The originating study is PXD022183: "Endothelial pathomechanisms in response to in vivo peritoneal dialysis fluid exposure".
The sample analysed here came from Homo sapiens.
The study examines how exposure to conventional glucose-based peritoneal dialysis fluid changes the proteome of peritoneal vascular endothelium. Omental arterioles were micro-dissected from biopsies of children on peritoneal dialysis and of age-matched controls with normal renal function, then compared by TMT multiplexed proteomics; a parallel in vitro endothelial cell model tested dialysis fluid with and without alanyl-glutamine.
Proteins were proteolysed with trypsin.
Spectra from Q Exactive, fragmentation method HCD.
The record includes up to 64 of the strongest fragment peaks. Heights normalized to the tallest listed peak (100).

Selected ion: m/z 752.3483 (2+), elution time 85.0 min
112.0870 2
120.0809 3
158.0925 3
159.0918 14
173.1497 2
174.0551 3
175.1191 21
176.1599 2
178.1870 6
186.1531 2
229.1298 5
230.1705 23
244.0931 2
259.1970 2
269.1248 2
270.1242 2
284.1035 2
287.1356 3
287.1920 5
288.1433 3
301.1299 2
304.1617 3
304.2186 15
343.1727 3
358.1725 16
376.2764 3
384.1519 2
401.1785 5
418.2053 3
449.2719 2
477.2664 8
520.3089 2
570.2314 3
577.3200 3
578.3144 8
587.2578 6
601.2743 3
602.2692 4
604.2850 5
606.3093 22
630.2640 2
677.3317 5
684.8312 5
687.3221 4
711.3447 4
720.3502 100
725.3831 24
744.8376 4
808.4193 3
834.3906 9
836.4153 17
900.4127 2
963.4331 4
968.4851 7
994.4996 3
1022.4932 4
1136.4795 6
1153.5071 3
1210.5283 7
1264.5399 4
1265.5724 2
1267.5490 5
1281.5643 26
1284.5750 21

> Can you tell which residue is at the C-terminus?
Arginine, R.

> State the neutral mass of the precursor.
The neutral mass is 1502.682 Da, from (m/z − 1.00728) × 2.

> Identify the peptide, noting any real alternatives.
[+229.1629]-GW[+3.9949]EFM[+15.9949]WNER
Confidence: strong

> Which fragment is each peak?
720.3502 → prec-CH4SO 2+
230.1705 → intact tag
606.3093 → b3
175.1191 → y1
836.4153 → b5-CH4SO
159.0918 → imm W
834.3906 → y6-CH4SO
477.2664 → b2
578.3144 → a3
587.2578 → y4-NH3
604.2850 → y4
287.1920 → b1
401.1785 → y3-NH3
963.4331 → y7-CH4SO
1022.4932 → b6-CH4SO
687.3221 → y5-CH4SO
418.2053 → y3
304.1617 → y2
158.0925 → y1-NH3
120.0809 → imm F
1153.5071 → y8-CH4SO
287.1356 → y2-NH3
449.2719 → a2
900.4127 → b5
112.0870 → imm R-NH3
1265.5724 → b8-CH4SO
259.1970 → a1

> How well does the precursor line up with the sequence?
The theoretical value, m/z 752.3480, yields a relative error of +0.3 ppm.

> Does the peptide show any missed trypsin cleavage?
No missed sites.

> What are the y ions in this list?
y1, y2, y3 and y4.

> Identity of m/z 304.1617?
mz=304.1617; ion=y2; description=the last 2 residues (ER), charge 1+